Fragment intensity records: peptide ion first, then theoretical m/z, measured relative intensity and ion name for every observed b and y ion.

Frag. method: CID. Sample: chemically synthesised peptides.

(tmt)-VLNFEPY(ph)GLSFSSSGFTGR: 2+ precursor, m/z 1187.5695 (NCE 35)
442.323;0.09 [b(2)] 480.257;0.01 [y(4)] 537.278;0.04 [y(5)] 556.366;0.20 [b(3)] 624.310;0.05 [y(6)]
703.434;0.22 [b(4)] 711.342;0.06 [y(7)] 771.835;0.02 [y(14)(2+)] 798.374;0.10 [y(8)] 832.477;1.00 [b(5)]
929.529;0.02 [b(6)] 945.442;0.08 [y(9)] 1032.474;0.13 [y(10)] 1145.559;0.04 [y(11)] 1172.559;0.02 [b(7)]
1202.580;0.05 [y(12)] 1229.581;0.02 [b(8)] 1342.665;0.08 [b(9)] 1429.697;0.01 [b(10)] 1445.610;0.08 [y(13)]
1542.662;0.85 [y(14)] 1576.765;0.02 [b(11)] 1671.705;0.01 [y(15)] 1818.773;0.07 [y(16)] 1932.816;0.07 [y(17)]

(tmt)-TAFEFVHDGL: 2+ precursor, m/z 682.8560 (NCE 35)
331.218;0.01 [b(1)] 402.255;0.03 [b(2)] 441.209;0.31 [y(4)] 517.751;0.06 [y(9)(2+)] 531.284;0.40 [b(7)(2+)]
540.278;0.06 [y(5)] 549.323;0.07 [b(3)] 588.798;1.00 [b(8)(2+)] 617.309;0.56 [b(9)(2+)] 816.389;0.01 [y(7)]
825.434;0.31 [b(5)] 924.503;0.86 [b(6)] 963.457;0.01 [y(8)] 1034.494;0.01 [y(9)] 1061.562;0.02 [b(7)]

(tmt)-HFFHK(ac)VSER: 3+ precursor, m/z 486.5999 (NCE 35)
175.119;0.17 [y(1)] 257.652;0.06 [b(2)(2+)] 304.162;0.03 [y(2)] 330.687;0.05 [y(5)(2+)] 331.187;0.05 [b(3)(2+)]
367.229;0.20 [b(1)] 391.194;0.33 [y(3)] 399.217;0.93 [y(6)(2+)] 472.751;0.22 [y(7)(2+)] 490.262;0.18 [y(4)]
514.298;0.33 [b(2)] 534.303;0.30 [b(6)(2+)] 546.285;0.10 [y(8)(2+)] 577.819;0.06 [b(7)(2+)] 642.340;0.20 [b(8)(2+)]
660.367;0.85 [y(5)] 661.366;1.00 [b(3)] 797.426;0.19 [y(6)] 798.425;0.23 [b(4)] 944.495;0.02 [y(7)]
1091.563;0.01 [y(8)]

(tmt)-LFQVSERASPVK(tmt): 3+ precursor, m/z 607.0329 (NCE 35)
286.702;0.09 [y(3)(2+)] 330.218;0.02 [y(4)(2+)] 343.254;0.21 [b(1)] 376.276;0.38 [y(1)] 443.787;0.57 [y(6)(2+)]
475.344;0.11 [y(2)] 490.323;0.15 [b(2)] 508.309;0.04 [y(7)(2+)] 545.316;0.60 [b(7)(2+)] 551.825;0.11 [y(8)(2+)]
572.397;0.85 [y(3)] 580.835;0.13 [b(8)(2+)] 618.381;0.21 [b(3)] 624.351;0.19 [b(9)(2+)] 659.429;0.30 [y(4)]
665.388;0.21 [y(10)(2+)] 717.450;0.26 [b(4)] 722.411;0.19 [b(11)(2+)] 730.466;0.36 [y(5)] 738.922;1.00 [y(11)(2+)]
804.482;0.13 [b(5)] 933.524;0.21 [b(6)] 1247.695;0.02 [b(9)]

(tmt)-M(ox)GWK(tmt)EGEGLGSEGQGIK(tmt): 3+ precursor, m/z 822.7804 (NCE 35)
376.276;0.50 [y(1)] 546.381;0.50 [y(3)] 646.839;0.50 [b(7)(2+)] 731.461;1.00 [y(5)] 803.919;0.25 [b(11)(2+)]
868.440;0.50 [b(12)(2+)] 947.536;0.25 [y(7)] 960.980;0.25 [b(14)(2+)] 1004.557;0.50 [y(8)] 1045.568;0.50 [y(16)(2+)]
1174.663;0.50 [y(10)]

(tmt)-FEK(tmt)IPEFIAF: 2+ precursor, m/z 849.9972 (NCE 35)
377.239;0.03 [b(1)] 506.281;0.06 [b(2)] 537.342;0.02 [b(5)(2+)] 601.863;0.36 [b(6)(2+)] 661.882;0.22 [y(9)(2+)]
675.397;0.73 [b(7)(2+)] 723.371;0.11 [y(6)] 731.939;1.00 [b(8)(2+)] 767.458;0.90 [b(9)(2+)] 836.455;0.02 [y(7)]
863.539;0.10 [b(3)] 976.623;0.34 [b(4)] 1193.713;0.06 [y(8)] 1202.719;0.03 [b(6)] 1322.756;0.03 [y(9)]
1349.787;0.03 [b(7)]